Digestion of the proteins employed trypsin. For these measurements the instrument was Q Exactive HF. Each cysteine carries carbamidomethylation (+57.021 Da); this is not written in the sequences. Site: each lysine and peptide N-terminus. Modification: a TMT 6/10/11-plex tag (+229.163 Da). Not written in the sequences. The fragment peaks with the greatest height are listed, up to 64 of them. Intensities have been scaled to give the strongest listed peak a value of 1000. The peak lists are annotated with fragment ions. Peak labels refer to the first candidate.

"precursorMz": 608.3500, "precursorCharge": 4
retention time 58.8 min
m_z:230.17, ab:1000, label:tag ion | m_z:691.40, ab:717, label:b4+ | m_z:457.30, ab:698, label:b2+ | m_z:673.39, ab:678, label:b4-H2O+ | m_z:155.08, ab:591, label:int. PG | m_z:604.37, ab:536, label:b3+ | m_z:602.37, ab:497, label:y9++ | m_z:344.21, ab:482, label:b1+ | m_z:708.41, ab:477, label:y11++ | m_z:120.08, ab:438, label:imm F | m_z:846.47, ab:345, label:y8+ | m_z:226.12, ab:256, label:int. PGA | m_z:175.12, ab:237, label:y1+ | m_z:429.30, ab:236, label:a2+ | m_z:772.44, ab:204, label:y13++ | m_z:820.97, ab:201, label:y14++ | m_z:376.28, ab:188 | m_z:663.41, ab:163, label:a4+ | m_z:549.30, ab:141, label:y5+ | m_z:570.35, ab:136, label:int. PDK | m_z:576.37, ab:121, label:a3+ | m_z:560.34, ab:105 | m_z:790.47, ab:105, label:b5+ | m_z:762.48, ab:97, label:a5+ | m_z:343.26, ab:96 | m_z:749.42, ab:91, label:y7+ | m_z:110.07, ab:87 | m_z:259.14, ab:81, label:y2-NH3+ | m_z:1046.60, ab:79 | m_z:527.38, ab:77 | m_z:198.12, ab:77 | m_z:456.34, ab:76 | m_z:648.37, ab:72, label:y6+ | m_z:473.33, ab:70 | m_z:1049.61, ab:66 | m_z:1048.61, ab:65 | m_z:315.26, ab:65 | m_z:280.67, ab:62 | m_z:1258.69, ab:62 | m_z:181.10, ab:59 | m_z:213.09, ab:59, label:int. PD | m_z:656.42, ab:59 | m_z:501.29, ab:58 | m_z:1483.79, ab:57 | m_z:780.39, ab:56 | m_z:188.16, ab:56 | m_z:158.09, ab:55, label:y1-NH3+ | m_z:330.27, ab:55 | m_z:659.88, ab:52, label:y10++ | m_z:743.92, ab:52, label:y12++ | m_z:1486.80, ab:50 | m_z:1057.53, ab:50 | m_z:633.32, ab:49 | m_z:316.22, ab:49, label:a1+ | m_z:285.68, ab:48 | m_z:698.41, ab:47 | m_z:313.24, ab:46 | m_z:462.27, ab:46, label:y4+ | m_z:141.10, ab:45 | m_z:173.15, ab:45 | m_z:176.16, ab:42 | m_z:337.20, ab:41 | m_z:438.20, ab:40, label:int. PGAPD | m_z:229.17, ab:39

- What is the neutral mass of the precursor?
  2429.371 Da = 4 × (m/z − 1.00728).

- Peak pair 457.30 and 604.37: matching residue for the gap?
  For a gap of 147.07, the match is phenylalanine (F), with residue mass 147.07.

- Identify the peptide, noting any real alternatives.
  NLFSVPGAPDKPTVSSVTR
Conf.: almost certain
Other candidates: nothing close

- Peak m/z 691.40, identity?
  It is b4+ at m/z 691.40: the first 4 residues (NLFS), charge 1+.

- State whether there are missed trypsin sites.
  There are none.

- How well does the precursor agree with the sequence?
  m/z (calc) = 608.3494; error = +1.0 ppm.

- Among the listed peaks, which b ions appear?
  b1, b2, b3, b4 and b5.